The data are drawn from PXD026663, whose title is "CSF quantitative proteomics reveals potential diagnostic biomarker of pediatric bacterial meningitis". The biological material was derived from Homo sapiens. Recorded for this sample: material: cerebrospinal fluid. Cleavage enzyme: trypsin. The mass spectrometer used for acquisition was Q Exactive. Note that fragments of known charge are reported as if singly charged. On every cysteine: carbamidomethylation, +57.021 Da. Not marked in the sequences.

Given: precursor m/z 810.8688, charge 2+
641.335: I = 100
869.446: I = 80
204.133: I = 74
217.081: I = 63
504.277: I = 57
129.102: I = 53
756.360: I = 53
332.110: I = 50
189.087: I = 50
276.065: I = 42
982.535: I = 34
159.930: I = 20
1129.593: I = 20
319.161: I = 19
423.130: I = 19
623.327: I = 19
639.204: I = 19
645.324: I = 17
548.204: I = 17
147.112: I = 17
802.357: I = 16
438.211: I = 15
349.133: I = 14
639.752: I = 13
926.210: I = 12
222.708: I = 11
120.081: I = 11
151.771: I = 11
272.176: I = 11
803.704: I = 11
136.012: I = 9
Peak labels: 147.11 -> y1 +K | 204.13 -> y2 +G | 319.16 -> y3 +D | 504.28 -> y5 +GK | 641.34 -> y6 +H | 756.36 -> y7 +D | 869.45 -> y8 +L | 982.54 -> y9 +I | 1129.59 -> y10 +F | 645.32 -> y11++ +C | 217.08 -> b2 +SE | 332.11 -> b3 +D | 639.20 -> b5 +CF | 129.10 -> y1-H2O | 623.33 -> y6-H2O | 189.09 -> a2 | 802.36 -> precursor-NH3++ | 276.07 -> int. DC | 423.13 -> int. DCF | 438.21 -> int. DHGK | 120.08 -> imm F
Best match: SEDCFILDHGKDGK - very strong, 99%
Mods: only the fixed ones
Elemental formula: C68H105N19O25S
Calculated monoisotopic mass: 1619.7250 Da
Intensity explained: 87%
Bond coverage: 11 of 13
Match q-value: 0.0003
Observed mass: 1619.723 Da